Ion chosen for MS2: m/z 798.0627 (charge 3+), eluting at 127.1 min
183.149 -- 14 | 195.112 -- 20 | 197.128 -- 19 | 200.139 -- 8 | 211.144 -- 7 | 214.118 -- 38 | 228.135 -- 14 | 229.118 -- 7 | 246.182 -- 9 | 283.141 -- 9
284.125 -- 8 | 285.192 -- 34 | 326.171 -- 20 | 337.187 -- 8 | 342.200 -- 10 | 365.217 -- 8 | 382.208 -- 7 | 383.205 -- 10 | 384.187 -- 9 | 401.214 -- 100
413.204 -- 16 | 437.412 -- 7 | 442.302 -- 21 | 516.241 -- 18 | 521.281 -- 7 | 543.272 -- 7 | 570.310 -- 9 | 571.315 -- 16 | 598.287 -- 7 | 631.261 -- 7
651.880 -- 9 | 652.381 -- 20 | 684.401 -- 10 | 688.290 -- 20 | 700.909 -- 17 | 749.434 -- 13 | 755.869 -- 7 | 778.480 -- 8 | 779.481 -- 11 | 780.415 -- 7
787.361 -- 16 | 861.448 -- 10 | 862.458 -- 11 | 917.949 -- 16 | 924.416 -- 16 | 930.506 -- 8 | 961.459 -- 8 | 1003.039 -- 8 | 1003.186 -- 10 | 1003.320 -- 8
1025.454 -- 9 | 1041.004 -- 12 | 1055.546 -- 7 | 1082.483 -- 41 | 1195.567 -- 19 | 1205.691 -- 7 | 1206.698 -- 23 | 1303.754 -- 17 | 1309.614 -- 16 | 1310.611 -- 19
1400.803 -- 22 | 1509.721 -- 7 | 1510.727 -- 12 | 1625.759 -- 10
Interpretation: VGGVSASPLDSLNLGTHVGDDPER
Assignment confidence: confident
Modifications: none; Elemental formula: C100H162N30O38; Theoretical neutral mass: 2391.1666 Da; Precursor error: -0.2 ppm; Share of listed intensity explained: 47%; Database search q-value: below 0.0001; Order not shown by the fragments: V1-G3, V4-A6, P8-D10, S11-L12, P22-R24
Explained peaks: 214.118 is b3 | 326.171 is int. PLD | 382.208 is b5-H2O | 383.205 is y3-H2O | 384.187 is y3-NH3 | 401.214 is y3 | 413.204 is int. SPLD | 516.241 is y4 | 598.287 is y11 2+ | 631.261 is y5 | 688.290 is y6 | 787.361 is y7 | 917.949 is y17 2+ | 924.416 is y8 | 961.459 is y18 2+ | 1025.454 is y9 | 1082.483 is y10 | 1195.567 is y11 | 1309.614 is y12 | 1310.611 is y12 isotope | 1509.721 is y14 | 1510.727 is y14 isotope

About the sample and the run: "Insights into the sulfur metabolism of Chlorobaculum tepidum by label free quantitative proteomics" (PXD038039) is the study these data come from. The sample comes from Chlorobaculum tepidum TLS. Recorded for this sample: material: whole cell lysate; time: 40 hours post incubation. The digesting enzyme was trypsin. Ion dissociation was performed by HCD.